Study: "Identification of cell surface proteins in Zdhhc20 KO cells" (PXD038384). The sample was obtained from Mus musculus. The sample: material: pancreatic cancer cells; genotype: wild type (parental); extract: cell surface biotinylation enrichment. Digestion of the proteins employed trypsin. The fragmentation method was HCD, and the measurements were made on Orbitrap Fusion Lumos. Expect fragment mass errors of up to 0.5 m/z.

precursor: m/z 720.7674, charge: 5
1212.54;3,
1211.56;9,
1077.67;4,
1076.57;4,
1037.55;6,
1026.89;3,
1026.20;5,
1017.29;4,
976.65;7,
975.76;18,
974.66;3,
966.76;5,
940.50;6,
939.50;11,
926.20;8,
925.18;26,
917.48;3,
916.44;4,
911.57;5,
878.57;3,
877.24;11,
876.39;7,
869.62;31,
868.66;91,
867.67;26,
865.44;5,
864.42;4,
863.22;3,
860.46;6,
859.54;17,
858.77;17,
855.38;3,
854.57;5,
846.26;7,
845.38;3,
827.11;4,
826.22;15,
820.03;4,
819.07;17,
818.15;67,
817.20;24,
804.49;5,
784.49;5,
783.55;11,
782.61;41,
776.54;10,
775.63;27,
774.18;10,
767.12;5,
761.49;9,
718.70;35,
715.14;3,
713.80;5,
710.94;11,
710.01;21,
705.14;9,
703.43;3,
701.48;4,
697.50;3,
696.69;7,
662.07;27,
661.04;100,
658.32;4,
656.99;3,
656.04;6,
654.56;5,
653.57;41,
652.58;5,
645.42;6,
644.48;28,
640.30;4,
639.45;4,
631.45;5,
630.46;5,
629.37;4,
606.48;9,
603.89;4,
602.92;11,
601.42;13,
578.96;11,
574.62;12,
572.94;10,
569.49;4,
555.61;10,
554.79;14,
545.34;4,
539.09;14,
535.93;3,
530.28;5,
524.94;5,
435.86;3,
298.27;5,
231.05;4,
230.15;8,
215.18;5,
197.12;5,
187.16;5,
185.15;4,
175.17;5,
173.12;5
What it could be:
- IIRQEEGLHAGTMLTTLTAQDPDRYMQQNIR 0.99
Modified residues: none
Precursor error: +0.6 ppm
Explained intensity: 50%
From protein: Cadherin-2 (Cdh2, P15116)
Precursor neutral mass: 3598.801 Da
Order not shown by the fragments: I1-L8, M13-L14, Q20-D21, P22-D23, R24-M26, Q28-I30
Ions assigned:
175.17  y1
530.28  y4
539.09  b9²⁺
554.79  y8²⁺
574.62  b10²⁺
602.92  b11²⁺
653.57  b12²⁺
658.32  y5
661.04  y10²⁺
718.70  b13²⁺ or y11²⁺
775.63  b14²⁺
782.61  y12²⁺
818.15  y13²⁺
826.22  b15²⁺ or b7
867.67  b16-H2O²⁺
868.66  y14²⁺
925.18  y15²⁺
939.50  b8
940.50  b8 isotope
975.76  y16²⁺
1026.20  y17²⁺
1076.57  b9